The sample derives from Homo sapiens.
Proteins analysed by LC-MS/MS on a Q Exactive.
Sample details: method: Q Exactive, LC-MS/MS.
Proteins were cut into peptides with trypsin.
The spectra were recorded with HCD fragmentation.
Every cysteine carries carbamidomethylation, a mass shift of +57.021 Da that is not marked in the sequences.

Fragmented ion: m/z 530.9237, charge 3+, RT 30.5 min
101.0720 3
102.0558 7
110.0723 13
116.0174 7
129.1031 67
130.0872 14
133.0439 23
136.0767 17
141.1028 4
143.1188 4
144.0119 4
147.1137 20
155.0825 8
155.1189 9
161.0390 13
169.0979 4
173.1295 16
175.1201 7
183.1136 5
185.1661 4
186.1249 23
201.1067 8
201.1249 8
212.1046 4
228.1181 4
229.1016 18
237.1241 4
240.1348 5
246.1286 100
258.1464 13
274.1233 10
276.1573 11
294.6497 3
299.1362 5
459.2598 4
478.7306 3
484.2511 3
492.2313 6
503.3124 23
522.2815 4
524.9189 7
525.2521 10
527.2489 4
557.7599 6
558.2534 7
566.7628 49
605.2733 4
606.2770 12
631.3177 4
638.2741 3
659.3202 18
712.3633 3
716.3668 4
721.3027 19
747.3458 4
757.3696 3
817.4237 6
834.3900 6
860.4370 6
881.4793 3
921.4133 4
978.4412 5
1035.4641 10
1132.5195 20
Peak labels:
- 147.1137: y1 +K
- 276.1573: y2 +Q[Deamidated]
- 492.2313: y4 +SE
- 606.2770: y5 +N
- 721.3027: y6 +D
- 834.3900: y7 +L
- 921.4133: y8 +S
- 978.4412: y9 +G
- 1035.4641: y10 +G
- 1132.5195: y11 +P
- 566.7628: y11 2+
- 659.3202: y13 2+ +GK
- 274.1233: b2 +CI
- 757.3696: b8
- 129.1031: y1-H2O
- 130.0872: y1-NH3
- 258.1464: y2-H2O
- 557.7599: y11-H2O 2+
- 558.2534: y11-NH3 2+
- 133.0439: a1
- 246.1286: a2
- 524.9189: prec-H2O 3+
- 155.0825: internal-PG
- 173.1295: internal-SL-CO
- 183.1136: internal-SL-H2O
- 186.1249: internal-GK
- 201.1249: internal-SL
- 212.1046: internal-PGG
- 299.1362: internal-PGGS
- 527.2489: internal-PGGSLD
- 102.0558: imm(E)
- 525.2521: prec-H2O 3+ isotope
Rank 1: CIGKPGGSLDNSEQ[Deamidated]K
Reliability: confident
Runners-up: none
Mods: deamidation on Q14
Monoisotopic mass: 1589.7355 Da
Cleavages seen: 11 of 14
Source protein: Mitochondrial import inner membrane translocase subunit Tim13 (TIMM13, Q9Y5L4)
Residues: 50-64
Taxon: Homo sapiens
Precursor neutral mass: 1589.749 Da